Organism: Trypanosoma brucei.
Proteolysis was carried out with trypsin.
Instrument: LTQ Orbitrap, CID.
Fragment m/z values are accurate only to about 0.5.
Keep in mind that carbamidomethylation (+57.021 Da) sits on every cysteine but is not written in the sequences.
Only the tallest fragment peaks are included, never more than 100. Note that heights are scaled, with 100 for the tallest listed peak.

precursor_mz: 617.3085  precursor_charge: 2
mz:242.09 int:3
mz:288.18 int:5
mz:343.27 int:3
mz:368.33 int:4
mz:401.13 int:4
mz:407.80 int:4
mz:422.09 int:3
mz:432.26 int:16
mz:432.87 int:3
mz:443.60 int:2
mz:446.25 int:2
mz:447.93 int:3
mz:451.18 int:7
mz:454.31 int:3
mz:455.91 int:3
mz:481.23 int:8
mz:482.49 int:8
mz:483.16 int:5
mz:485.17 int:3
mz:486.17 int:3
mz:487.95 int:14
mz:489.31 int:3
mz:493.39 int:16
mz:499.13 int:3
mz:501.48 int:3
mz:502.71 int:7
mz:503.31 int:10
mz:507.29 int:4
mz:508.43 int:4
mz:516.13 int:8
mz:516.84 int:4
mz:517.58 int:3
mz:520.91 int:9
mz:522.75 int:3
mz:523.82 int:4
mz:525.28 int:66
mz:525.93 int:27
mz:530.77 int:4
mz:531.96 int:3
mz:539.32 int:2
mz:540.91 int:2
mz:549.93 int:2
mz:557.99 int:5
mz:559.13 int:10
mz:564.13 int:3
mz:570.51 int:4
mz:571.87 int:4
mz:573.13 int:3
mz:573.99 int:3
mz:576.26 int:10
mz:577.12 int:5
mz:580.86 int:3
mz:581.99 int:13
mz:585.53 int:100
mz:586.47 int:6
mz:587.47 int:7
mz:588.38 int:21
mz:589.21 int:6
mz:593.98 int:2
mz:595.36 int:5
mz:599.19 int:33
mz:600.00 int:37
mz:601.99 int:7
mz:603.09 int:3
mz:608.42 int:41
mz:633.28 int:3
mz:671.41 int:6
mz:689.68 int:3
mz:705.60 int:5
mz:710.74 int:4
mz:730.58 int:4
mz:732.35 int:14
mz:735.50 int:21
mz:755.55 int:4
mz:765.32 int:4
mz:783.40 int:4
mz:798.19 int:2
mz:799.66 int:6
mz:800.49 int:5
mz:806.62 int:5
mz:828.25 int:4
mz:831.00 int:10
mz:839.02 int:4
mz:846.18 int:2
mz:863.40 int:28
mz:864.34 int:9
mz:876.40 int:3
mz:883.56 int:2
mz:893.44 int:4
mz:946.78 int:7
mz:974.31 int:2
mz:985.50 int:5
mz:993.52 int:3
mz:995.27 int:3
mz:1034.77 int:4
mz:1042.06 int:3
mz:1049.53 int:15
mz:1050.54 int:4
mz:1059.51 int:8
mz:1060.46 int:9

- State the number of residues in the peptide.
  The peptide is 11 residues long.

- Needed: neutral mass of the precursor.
  1232.602 Da, i.e. (m/z − 1.00728) × 2.

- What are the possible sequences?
  ALGEGAM(ox)HYIR
Probability correct: 0.99

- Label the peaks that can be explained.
  242.09 = b3; 288.18 = y2; 343.27 = a4; 432.26 = y7++; 487.95 = y8-H2O++; 525.28 = y9++; 581.99 = y10++; 588.38 = y4; 589.21 = y4 M+1; 608.42 = prec-H2O++; 735.50 = y5; 783.40 = b8; 863.40 = y7; 864.34 = y7 M+1; 1049.53 = y9; 1050.54 = y9 M+1; 1059.51 = b10

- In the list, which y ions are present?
  y2, y4, y5, y7, y9 and y10.

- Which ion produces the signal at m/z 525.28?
  The peak at m/z 525.28 is y9++: the last 9 residues (GEGAMHYIR), charge 2+.

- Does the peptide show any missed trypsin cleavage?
  No missed cleavages.

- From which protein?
  protein disulfide-isomerase (Tb07.27M11.560, Q57WS0), residues 318 to 328.